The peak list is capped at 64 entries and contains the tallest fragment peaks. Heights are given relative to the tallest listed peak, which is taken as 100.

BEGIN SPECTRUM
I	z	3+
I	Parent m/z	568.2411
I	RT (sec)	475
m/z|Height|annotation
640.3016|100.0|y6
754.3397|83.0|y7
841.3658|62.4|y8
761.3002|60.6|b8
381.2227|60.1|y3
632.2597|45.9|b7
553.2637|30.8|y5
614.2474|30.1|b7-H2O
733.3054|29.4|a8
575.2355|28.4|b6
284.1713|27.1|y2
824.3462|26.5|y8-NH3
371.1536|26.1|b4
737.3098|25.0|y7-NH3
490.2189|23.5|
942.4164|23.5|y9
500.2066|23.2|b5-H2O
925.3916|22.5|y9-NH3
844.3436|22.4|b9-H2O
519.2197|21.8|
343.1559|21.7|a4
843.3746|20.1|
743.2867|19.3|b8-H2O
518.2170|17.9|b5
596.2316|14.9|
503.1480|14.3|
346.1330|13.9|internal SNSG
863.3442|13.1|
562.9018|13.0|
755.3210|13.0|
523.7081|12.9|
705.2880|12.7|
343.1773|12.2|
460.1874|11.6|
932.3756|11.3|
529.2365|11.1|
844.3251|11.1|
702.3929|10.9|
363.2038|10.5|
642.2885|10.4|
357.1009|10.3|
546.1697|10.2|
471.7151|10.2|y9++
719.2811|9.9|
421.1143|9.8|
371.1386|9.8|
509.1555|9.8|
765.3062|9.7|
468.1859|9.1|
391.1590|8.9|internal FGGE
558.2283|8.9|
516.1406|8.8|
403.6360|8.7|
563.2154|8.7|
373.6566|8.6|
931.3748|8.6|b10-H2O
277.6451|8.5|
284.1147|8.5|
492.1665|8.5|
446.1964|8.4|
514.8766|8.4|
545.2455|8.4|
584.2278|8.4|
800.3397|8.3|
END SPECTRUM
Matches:
* PGESFGGETSNSGDPHK (confidence 0.99)
Modified residues: none
Theoretical neutral mass: 1701.7231 Da
Bonds covered: 11 of 16
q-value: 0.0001

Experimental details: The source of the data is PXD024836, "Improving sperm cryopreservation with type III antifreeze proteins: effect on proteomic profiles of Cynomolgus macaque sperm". Sample conditions: organism: Macaca fascicularis; material: sperm. Digestion: trypsin. The experiment used timsTOF Pro as its mass spectrometer.